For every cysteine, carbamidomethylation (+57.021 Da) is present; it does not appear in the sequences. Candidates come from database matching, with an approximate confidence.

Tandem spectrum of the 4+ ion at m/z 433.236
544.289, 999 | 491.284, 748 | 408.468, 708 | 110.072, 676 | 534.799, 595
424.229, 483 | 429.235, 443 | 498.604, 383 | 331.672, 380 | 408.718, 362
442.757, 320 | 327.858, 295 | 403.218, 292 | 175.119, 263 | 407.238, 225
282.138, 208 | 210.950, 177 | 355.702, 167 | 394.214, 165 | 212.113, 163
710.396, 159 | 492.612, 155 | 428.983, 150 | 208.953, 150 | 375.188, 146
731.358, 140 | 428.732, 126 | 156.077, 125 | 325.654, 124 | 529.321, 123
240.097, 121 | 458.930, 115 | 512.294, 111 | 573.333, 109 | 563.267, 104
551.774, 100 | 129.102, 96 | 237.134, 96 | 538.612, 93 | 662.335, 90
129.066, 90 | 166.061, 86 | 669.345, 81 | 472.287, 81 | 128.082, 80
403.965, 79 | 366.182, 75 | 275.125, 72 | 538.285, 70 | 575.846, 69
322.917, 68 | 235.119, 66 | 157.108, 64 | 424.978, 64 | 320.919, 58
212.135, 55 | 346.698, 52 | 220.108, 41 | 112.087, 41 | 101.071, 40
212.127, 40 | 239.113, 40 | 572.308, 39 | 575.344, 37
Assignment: VHRGPDSPAGQVPTRR, very high
Mods: none | Chemical formula: C72H120N28O22 | Backbone bonds with an ion: 10 of 15 | Measured neutral mass: 1728.915 Da | Residues whose order the peaks leave open: G4-D6, G10-Q11, P13-R15
Ions assigned: 175.119 = y1; 529.321 = y4; 407.238 = y7^2; 442.757 = y8^2; 491.284 = y9^2; 327.858 = y9^3; 534.799 = y10^2; 669.345 = y13^2; 498.604 = y14^3; 544.289 = y15^3; 408.468 = y15^4; 237.134 = b2; 662.335 = b6; 331.672 = b6^2; 375.188 = b7^2; 551.774 = b11^2; 157.108 = y1-18; 512.294 = y4-17; 731.358 = b7-18; 366.182 = b7-18^2; 428.732 = prec-18^4; 428.983 = prec-17^4; 129.066 = AG internal; 101.071 = immonium Q; 110.072 = immonium H; 112.087 = immonium R-17; 408.718 = y15^4+i

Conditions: The sample was taken from Homo sapiens. Experimental condition: strain: U2OS; material: cells; method: Q Exactive HF; fraction: F6. The protease here was trypsin. Which fragmentation method? HCD.